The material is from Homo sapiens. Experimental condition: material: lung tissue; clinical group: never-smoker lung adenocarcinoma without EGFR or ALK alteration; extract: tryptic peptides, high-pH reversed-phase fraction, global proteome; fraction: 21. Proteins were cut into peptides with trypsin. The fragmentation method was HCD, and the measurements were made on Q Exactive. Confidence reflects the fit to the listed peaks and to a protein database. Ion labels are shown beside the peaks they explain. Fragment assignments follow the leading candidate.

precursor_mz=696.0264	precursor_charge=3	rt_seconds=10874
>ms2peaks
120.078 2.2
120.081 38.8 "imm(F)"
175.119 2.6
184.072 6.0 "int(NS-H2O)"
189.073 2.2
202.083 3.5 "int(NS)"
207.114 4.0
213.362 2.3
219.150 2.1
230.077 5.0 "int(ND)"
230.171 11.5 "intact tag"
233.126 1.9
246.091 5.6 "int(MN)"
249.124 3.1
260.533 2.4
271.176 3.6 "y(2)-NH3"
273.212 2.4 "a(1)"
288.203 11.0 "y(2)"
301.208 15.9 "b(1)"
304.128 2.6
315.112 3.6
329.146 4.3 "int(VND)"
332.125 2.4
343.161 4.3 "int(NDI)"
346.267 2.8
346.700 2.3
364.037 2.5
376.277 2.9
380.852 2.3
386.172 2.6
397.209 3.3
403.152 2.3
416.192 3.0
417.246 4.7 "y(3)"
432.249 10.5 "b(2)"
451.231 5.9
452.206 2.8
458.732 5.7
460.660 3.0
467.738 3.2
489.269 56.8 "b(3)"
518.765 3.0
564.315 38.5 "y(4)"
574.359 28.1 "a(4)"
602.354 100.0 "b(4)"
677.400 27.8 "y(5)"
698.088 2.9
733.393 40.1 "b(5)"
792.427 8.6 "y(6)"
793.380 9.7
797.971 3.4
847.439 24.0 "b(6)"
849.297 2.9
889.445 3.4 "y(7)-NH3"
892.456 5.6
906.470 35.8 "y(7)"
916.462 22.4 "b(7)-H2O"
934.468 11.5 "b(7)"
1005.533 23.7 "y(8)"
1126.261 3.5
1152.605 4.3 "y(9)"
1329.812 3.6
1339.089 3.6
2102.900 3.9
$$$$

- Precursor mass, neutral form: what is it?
  2085.057 Da. Working: subtract the proton mass 1.00728 from the m/z, then multiply by 3.

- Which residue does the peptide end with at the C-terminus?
  L/I, leucine or isoleucine.

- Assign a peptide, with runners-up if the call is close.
  [+229.1629]-AMGIMNSFVNDIFERI
How sure: 99%

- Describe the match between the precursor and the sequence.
  Theoretical m/z = 696.0269, thus error = -0.8 ppm.

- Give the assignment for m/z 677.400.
  The ion at m/z 677.400 is y(5), corresponding to the last 5 residues (IFERI), charge 1+.

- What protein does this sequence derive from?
  Histone H2B type 3-B (H2BC26, Q8N257), residues 59 to 74 (shared; other genes: 13).

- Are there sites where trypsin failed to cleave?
  Yes, 1; the enzyme did not cut after R15.